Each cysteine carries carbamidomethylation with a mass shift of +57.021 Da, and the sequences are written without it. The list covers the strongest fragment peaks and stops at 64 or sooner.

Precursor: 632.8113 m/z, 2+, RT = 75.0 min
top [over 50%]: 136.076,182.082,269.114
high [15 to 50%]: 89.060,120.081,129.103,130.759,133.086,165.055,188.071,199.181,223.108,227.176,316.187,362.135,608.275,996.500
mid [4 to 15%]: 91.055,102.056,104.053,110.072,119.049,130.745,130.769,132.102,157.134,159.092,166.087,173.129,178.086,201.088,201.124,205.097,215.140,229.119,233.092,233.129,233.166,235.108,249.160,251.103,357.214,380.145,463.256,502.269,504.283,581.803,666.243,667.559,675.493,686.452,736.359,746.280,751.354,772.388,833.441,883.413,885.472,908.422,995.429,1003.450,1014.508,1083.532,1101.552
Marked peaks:
| m/z | ion |
|---|---|
| 182.082 | y1 +Y |
| 269.114 | y2 +S |
| 772.388 | y6 |
| 885.472 | y7 +I |
| 1014.508 | y8 +E |
| 1101.552 | y9 +S |
| 251.103 | b2 +YS |
| 380.145 | b3 +E |
| 736.359 | b6 +IKD |
| 883.413 | b7 +F |
| 996.500 | b8 +L |
| 1083.532 | b9 +S |
| 233.092 | b2-18 |
| 362.135 | b3-18 |
| 223.108 | a2 |
| 173.129 | int LS-28 |
| 201.124 | int LS |
| 357.214 | int IKD |
| 504.283 | int IKDF |
| 102.056 | Imm-E |
| 120.081 | Imm-F |
| 136.076 | Imm-Y |
Candidate sequences: {"YSEIKDFLSY": "almost certain"}
PTMs: none | Chemical formula: C60H85N11O19 | Precursor error: +4.5 ppm | Explained intensity: 51% | Backbone bonds with an ion: 8 of 9 | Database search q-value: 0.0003 | From protein: Protein artemis (DCLRE1C, Q96SD1) | Position in protein: 322-331 | Species: Homo sapiens

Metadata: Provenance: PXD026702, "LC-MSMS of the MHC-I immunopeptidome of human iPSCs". In terms of species, the sample is from Homo sapiens. The study profiles MHC class I-presented peptides of human induced pluripotent stem cells to find pluripotency-associated peptides that could serve as shared tumor-specific antigens. Three iPSC lines were analysed either untreated or after interferon gamma treatment to raise MHC-I levels, each in two technical injections. Cell pellets lysed in detergent buffer, MHC-I complexes immunoprecipitated with W6/32 beads, acid-eluted, peptides desalted on C18 stage tips; nanoLC C18 (56 or 106 min gradient) on Q Exactive HF, positive mode, top-20 DDA. The samples were not digested with a protease. Instrument: Q Exactive HF.